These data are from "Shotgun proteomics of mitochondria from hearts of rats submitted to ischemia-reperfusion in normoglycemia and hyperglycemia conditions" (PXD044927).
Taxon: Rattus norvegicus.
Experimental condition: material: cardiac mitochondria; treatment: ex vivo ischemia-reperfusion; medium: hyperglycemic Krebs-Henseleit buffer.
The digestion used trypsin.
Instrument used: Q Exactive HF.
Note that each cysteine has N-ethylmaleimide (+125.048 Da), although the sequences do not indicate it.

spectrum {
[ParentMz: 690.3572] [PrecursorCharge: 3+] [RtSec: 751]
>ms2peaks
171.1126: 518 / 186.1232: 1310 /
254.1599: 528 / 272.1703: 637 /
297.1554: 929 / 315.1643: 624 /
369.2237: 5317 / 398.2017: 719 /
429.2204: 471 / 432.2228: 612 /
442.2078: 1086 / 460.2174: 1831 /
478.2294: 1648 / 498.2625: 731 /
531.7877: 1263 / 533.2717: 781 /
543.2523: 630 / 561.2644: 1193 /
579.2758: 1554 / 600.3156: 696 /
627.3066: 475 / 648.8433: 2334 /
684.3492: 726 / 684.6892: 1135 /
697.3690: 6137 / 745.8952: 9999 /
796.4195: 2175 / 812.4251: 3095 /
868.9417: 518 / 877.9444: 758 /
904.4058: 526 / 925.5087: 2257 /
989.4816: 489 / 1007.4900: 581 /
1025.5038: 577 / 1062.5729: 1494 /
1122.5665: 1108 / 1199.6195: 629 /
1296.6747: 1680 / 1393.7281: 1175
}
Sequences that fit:
1. EGKYTPPPHHLGKEEPRP, secure
Modified residues: none
Chemical formula: C93H141N27O27
Theoretical neutral mass: 2068.0490 Da
Error: +0.4 ppm
Precursor neutral mass: 2068.050 Da
Residues whose order the peaks leave open: E1-K3, G12-K13, R17-P18
Peak identities: 171.1126 [internal LG]; 186.1232 [internal GK]; 254.1599 [y2-H2O]; 272.1703 [y2]; 297.1554 [b3-H2O]; 315.1643 [b3]; 369.2237 [y3]; 398.2017 [y7-NH3²⁺]; 429.2204 [internal PPPH]; 460.2174 [b4-H2O]; 478.2294 [b4]; 498.2625 [y4]; 531.7877 [y9²⁺]; 561.2644 [b5-H2O]; 579.2758 [b5]; 600.3156 [y10²⁺]; 627.3066 [y5]; 648.8433 [y11²⁺]; 684.3492 [precursor-H2O³⁺]; 684.6892 [precursor-H2O³⁺ iso1]; 697.3690 [y12²⁺]; 745.8952 [y13²⁺]; 796.4195 [y14²⁺]; 812.4251 [y7]; 868.9417 [y15-H2O²⁺]; 877.9444 [y15²⁺]; 925.5087 [y8]; 989.4816 [b9-H2O]; 1007.4900 [b9]; 1062.5729 [y9]; 1199.6195 [y10]; 1296.6747 [y11]; 1393.7281 [y12]